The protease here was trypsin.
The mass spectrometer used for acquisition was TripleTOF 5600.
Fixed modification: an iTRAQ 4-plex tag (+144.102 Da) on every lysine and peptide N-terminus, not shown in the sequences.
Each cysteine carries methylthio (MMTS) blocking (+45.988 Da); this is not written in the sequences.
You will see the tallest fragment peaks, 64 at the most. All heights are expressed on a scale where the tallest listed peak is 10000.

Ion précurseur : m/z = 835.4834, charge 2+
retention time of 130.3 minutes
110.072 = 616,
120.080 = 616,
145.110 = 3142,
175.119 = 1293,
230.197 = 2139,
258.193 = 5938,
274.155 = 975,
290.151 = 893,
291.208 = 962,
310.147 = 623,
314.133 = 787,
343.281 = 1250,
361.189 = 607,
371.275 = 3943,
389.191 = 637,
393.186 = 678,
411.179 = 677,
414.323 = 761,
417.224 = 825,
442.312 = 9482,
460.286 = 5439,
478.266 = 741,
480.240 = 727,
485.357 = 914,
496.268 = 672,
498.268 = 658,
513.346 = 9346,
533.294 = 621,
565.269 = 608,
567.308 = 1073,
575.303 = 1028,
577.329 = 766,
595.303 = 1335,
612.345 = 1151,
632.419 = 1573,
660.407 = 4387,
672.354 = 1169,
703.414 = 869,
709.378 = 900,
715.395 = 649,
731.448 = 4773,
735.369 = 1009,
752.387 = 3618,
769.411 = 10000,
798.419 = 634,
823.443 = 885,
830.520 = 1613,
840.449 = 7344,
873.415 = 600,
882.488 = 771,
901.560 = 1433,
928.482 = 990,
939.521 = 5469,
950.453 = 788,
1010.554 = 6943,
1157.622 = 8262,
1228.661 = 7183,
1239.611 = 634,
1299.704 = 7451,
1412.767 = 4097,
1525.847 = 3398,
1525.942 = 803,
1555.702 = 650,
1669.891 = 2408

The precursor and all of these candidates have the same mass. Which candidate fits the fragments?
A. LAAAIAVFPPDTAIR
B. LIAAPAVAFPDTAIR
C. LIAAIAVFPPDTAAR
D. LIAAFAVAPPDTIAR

Choose D, LIAAFAVAPPDTIAR.

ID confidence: 99%
Fragment matches: 120.080 -> imm(F) | 145.110 -> cleaved tag | 175.119 -> y1 | 230.197 -> a1 | 258.193 -> b1 | 314.133 -> internal PDT | 343.281 -> a2 | 371.275 -> b2 | 414.323 -> a3 | 442.312 -> b3 | 460.286 -> y4 | 485.357 -> a4 | 513.346 -> b4 | 575.303 -> y5 | 595.303 -> internal PPDTIA | 632.419 -> a5 | 660.407 -> b5 | 672.354 -> y6 | 731.448 -> b6 | 752.387 -> y7-NH3 | 769.411 -> y7 | 823.443 -> y8-NH3 | 830.520 -> b7 | 840.449 -> y8 | 901.560 -> b8 | 939.521 -> y9 | 1010.554 -> y10 | 1157.622 -> y11 | 1228.661 -> y12 | 1299.704 -> y13 | 1412.767 -> y14